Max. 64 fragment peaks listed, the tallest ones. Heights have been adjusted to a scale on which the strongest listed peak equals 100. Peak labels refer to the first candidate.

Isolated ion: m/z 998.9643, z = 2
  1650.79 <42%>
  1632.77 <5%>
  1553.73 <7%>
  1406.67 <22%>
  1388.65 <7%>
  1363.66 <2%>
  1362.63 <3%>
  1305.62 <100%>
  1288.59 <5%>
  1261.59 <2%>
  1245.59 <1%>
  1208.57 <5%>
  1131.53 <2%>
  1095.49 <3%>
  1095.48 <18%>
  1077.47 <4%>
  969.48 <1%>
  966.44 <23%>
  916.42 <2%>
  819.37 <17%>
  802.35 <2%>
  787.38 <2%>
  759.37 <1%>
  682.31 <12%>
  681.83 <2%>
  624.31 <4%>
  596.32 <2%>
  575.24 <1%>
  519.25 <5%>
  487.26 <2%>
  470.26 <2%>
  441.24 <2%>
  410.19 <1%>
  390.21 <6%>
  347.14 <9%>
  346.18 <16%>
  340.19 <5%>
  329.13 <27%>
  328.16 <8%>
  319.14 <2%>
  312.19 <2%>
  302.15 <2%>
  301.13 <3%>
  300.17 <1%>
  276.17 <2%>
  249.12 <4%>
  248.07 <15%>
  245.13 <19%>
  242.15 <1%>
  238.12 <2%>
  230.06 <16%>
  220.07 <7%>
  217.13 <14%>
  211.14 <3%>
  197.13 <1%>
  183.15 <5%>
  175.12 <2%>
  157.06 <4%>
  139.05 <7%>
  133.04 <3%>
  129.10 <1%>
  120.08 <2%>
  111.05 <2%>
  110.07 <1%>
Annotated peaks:
| m/z | ion |
|---|---|
| 175.12 | y1 |
| 276.17 | y2 |
| 390.21 | y3 |
| 519.25 | y4 |
| 682.31 | y5 |
| 819.37 | y6 |
| 966.44 | y7 |
| 1095.48 | y8 |
| 1208.57 | y9 |
| 1305.62 | y10 |
| 1406.67 | y11 |
| 1553.73 | y12 |
| 1650.79 | y13 |
| 248.07 | b2 |
| 347.14 | b3 |
| 802.35 | y6-NH3 |
| 1077.47 | y8-H2O |
| 1288.59 | y10-NH3 |
| 1388.65 | y11-H2O |
| 1632.77 | y13-H2O |
| 230.06 | b2-H2O |
| 329.13 | b3-H2O |
| 133.04 | a1 |
| 220.07 | a2 |
| 319.14 | a3 |
| 183.15 | internal PI-CO |
| 197.13 | internal VP |
| 211.14 | internal PI |
| 217.13 | internal PF-CO |
| 245.13 | internal PF |
| 249.12 | internal FT |
| 301.13 | internal HY |
| 312.19 | internal TPI |
| 328.16 | internal PFT-H2O |
| 340.19 | internal PIE |
| 346.18 | internal PFT |
| 441.24 | internal TPIE |
| 487.26 | internal PIEF |
| 624.31 | internal PIEFH |
| 787.38 | internal PIEFHY |
| 110.07 | imm. H |
| 120.08 | imm. F |
Peptide candidates:
* C(+57.02)SVPFTPIEFHYENTR	secure
Modifications: carbamidomethylation on C1; Theoretical neutral mass: 1995.9149 Da; Precursor error: -0.4 ppm; Explained intensity: 91%; Backbone bonds with an ion: 14 of 15; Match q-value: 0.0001; Neutral mass: 1995.914 Da; Residues whose order the peaks leave open: C1-S2

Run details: Digest: trypsin. Data acquired on Orbitrap Fusion Lumos.